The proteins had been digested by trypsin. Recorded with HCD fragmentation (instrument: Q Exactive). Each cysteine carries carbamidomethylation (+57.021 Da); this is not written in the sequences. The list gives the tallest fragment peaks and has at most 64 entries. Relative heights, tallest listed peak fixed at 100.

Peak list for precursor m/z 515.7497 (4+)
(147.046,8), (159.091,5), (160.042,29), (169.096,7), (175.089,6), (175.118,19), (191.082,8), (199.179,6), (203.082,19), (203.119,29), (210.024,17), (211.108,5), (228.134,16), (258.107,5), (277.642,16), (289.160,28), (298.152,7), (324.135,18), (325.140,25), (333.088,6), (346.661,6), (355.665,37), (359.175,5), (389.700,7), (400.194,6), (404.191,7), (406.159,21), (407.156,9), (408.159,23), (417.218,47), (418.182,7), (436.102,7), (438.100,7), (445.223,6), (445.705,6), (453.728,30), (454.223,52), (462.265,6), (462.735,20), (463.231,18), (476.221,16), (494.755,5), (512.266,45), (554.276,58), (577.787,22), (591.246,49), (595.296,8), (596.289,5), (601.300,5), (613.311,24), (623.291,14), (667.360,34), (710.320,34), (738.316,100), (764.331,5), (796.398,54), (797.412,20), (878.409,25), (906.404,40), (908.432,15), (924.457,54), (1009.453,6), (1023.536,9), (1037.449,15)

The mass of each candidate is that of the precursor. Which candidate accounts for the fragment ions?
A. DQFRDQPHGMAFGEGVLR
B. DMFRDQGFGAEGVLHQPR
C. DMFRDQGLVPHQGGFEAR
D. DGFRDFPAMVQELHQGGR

Answer: D, DGFRDFPAMVQELHQGGR. The matched b and y ions number 1 for A, 1 for B, 1 for C and 19 for D.

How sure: very strong
Peak annotations: 175.118 [y1]; 289.160 [y3]; 417.218 [y4]; 554.276 [y5]; 277.642 [y5^2+]; 667.360 [y6]; 796.398 [y7]; 924.457 [y8]; 462.735 [y8^2+]; 1023.536 [y9]; 512.266 [y9^2+]; 577.787 [y10^2+]; 613.311 [y11^2+]; 476.221 [b4]; 591.246 [b5]; 738.316 [b6]; 418.182 [b7^2+]; 906.404 [b8]; 1037.449 [b9]; 400.194 [y4-NH3]; 389.700 [y7-H2O^2+]; 453.728 [y8-H2O^2+]; 454.223 [y8-NH3^2+]; 710.320 [a6]; 878.409 [a8]; 1009.453 [a9]; 169.096 [int(PA)]; 175.089 [int(AM-CO)]; 203.082 [int(AM)]; 228.134 [int(VQ)]; 258.107 [int(QE)]; 359.175 [int(MVQ)]